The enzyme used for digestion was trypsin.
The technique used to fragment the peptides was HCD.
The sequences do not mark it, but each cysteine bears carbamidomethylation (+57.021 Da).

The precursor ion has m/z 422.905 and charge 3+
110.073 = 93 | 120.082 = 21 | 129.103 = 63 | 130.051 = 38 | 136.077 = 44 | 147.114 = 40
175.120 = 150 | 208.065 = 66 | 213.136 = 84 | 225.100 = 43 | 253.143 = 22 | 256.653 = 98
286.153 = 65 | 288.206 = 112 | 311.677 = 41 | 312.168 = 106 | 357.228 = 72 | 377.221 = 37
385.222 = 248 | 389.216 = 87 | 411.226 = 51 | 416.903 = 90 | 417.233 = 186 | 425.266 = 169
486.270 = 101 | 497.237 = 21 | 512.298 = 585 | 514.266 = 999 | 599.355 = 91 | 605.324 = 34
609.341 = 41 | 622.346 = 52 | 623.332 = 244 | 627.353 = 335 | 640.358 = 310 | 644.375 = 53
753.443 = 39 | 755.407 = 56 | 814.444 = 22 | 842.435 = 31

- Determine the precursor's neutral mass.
  Result 1265.693 Da; calc: (m/z − 1.00728) × 3.

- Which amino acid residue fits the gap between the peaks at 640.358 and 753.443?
  Between the peaks lies a gap of 113.085, matching leucine or isoleucine (L/I), for which the residue mass is 113.084.

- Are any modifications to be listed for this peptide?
  None.

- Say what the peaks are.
  y1 +R 175.12, y2 +L 288.21, y3 +H 425.27, y3++ 213.14, y4 +S 512.30, y4++ 256.65, y5 +Q 640.36, y6 +I 753.44, y6++ 377.22, b2 +RE 286.15, b3 +V 385.22, b4 +E 514.27, b5 +I 627.35, b6 +Q 755.41, y5-H2O 622.35, y5-NH3 623.33, y5-H2O++ 311.68, y5-NH3++ 312.17, b4-NH3 497.24, b5-H2O 609.34, a3 357.23, a4 486.27, a5 599.36, prec-H2O+++ 416.90, prec-NH3+++ 417.23, int SH 225.10, H immonium 110.07

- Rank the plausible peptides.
  REVEIQSHLR - almost certain